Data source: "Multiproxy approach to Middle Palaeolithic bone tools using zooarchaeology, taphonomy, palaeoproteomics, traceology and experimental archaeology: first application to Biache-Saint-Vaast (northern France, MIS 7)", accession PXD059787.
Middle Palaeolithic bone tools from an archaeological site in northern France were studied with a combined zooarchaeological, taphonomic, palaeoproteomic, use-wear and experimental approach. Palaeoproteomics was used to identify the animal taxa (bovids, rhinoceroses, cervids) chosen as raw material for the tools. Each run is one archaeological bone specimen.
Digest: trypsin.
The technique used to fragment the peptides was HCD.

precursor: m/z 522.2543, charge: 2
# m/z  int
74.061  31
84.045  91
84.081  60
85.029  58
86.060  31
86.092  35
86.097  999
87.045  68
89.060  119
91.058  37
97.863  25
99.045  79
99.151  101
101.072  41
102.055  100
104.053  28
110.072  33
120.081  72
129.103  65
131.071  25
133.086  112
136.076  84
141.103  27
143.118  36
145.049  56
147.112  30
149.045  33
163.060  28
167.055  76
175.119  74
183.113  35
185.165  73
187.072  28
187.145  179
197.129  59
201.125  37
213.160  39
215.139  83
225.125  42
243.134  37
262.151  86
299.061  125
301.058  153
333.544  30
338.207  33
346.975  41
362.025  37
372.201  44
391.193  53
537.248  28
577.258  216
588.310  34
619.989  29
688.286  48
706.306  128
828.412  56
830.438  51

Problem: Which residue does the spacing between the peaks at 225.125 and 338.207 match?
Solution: The distance between the peaks is 113.082, which fits the residue mass of leucine or isoleucine (L/I), 113.084.

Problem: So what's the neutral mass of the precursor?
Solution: 1042.494 Da = 2 × (m/z − 1.00728).

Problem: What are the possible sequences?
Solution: [-17.0265]-QLLEGEESR 99%

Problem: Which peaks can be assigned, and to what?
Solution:
84.045  a1
86.097  imm(L/I)
101.072  imm(Q)
102.055  imm(E)
175.119  y1
187.072  internal-EG
197.129  a2
215.139  internal-LE-CO
225.125  b2
243.134  internal-LE
262.151  y2
338.207  b3
391.193  y3
577.258  y5
688.286  y6-H2O
706.306  y6

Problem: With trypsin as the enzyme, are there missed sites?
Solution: No.

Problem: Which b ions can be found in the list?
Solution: b2 and b3.

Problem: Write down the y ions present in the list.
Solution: y1, y2, y3, y5 and y6.